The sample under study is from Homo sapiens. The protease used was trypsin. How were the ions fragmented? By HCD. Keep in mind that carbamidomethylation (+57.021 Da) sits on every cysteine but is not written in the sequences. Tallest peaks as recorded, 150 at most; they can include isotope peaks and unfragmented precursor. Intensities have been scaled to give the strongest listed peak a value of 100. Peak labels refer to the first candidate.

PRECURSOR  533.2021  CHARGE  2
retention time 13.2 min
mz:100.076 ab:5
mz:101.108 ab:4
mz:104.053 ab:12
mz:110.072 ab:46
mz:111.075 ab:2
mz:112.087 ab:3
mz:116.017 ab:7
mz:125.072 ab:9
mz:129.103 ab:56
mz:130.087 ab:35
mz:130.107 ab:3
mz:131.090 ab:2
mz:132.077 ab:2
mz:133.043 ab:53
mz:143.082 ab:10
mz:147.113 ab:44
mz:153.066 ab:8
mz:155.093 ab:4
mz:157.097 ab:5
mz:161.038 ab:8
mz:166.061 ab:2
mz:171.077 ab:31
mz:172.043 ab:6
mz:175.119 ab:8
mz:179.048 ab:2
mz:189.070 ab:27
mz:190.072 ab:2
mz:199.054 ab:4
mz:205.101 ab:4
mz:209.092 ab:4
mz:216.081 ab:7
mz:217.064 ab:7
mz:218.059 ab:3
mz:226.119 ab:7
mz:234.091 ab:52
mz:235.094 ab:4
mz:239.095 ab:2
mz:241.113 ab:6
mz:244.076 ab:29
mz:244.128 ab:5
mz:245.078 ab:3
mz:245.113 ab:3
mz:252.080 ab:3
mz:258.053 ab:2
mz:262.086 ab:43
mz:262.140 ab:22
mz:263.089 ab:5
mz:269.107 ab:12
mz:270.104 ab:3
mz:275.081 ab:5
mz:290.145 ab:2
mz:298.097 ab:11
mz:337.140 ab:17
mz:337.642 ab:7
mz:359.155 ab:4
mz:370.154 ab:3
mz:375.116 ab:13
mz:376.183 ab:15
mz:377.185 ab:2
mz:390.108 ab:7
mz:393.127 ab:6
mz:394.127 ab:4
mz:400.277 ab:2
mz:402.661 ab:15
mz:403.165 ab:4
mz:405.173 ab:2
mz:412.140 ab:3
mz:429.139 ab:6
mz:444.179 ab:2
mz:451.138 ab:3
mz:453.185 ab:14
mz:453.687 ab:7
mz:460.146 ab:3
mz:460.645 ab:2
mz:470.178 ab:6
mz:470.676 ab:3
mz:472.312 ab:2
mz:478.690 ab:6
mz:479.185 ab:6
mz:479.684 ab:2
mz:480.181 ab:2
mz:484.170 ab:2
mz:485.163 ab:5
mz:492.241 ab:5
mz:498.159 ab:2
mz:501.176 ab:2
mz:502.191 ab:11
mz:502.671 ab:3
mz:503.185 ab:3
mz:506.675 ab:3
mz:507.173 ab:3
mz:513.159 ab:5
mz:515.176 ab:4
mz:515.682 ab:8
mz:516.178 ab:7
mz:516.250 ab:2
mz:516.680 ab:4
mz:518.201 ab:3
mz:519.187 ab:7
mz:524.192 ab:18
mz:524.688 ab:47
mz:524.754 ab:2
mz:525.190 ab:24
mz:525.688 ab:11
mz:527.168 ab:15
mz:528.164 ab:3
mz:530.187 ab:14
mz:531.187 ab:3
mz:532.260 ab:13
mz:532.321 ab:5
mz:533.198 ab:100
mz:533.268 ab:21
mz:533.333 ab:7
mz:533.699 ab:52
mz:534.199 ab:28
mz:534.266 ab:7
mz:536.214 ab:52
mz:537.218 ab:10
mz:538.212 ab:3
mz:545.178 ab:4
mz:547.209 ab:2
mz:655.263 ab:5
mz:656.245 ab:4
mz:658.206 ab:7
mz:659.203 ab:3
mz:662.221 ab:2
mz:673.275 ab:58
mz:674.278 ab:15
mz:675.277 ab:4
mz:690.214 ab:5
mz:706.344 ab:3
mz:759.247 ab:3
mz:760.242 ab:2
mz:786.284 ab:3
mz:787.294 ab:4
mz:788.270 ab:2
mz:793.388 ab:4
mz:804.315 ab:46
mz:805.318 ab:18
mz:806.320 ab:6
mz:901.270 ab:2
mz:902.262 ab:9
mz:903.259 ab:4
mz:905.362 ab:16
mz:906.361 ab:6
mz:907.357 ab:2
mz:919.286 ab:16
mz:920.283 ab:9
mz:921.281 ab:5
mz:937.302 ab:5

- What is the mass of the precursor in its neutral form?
  Neutral mass: 1064.390 Da; formula: (m/z − 1.00728) × 2.

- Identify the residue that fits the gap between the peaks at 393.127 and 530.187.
  With a residue mass of 137.059, histidine (H) matches the gap of 137.060.

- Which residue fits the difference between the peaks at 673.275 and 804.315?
  With a residue mass of 131.040, methionine (M) matches the gap of 131.040.

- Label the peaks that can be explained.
  147.113 -> y1 +K, 262.140 -> y2 +D, 376.183 -> y3 +N, 536.214 -> y4 +C, 673.275 -> y5 +H, 337.140 -> y5^2, 804.315 -> y6 +M, 402.661 -> y6^2, 905.362 -> y7 +T, 453.185 -> y7^2, 262.086 -> b2 +CT, 393.127 -> b3 +M, 530.187 -> b4 +H, 690.214 -> b5 +C, 919.286 -> b7 +ND, 460.146 -> b7^2, 129.103 -> y1-H2O, 130.087 -> y1-NH3, 244.128 -> y2-H2O, 245.113 -> y2-NH3, 359.155 -> y3-NH3, 518.201 -> y4-H2O, 519.187 -> y4-NH3, 655.263 -> y5-H2O, 656.245 -> y5-NH3, 787.294 -> y6-NH3, 444.179 -> y7-H2O^2, 244.076 -> b2-H2O, 375.116 -> b3-H2O, 901.270 -> b7-H2O, 902.262 -> b7-NH3, 451.138 -> b7-H2O^2, 133.043 -> a1, 234.091 -> a2, 502.191 -> a4, 662.221 -> a5, 524.192 -> prec-H2O^2, 524.688 -> prec-NH3^2, 533.198 -> prec^2, 241.113 -> internal MH-CO, 269.107 -> internal MH, 270.104 -> internal HC-CO, 275.081 -> internal CN, 298.097 -> internal HC, 370.154 -> internal TMH, 390.108 -> internal CND, 412.140 -> internal HCN, 429.139 -> internal MHC, 527.168 -> internal HCND, 101.108 -> Imm-K, 104.053 -> Imm-M, 110.072 -> Imm-H, 111.075 -> Imm-H M+1, 130.107 -> y1-H2O M+1, 131.090 -> y1-NH3 M+1, 235.094 -> a2 M+1, 245.078 -> b2-H2O M+1, 263.089 -> b2 M+1, 337.642 -> y5^2 M+1, 377.185 -> y3 M+1, 403.165 -> y6^2 M+1, 453.687 -> y7^2 M+1, 460.645 -> b7^2 M+1, 525.190 -> prec-NH3^2 M+1, 525.688 -> prec-NH3^2 M+2, 531.187 -> b4 M+1, 533.699 -> prec^2 M+1, 534.199 -> prec^2 M+2, 537.218 -> y4 M+1, 674.278 -> y5 M+1, 675.277 -> y5 M+2, 805.318 -> y6 M+1, 806.320 -> y6 M+2, 903.259 -> b7-NH3 M+1, 906.361 -> y7 M+1, 907.357 -> y7 M+2, 920.283 -> b7 M+1, 921.281 -> b7 M+2

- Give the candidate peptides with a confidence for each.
  CTMHCNDK
How sure: firm
Alternatives: none found

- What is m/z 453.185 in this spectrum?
  m/z 453.185 is due to y7^2, that is, the last 7 residues (TMHCNDK), charge 2+.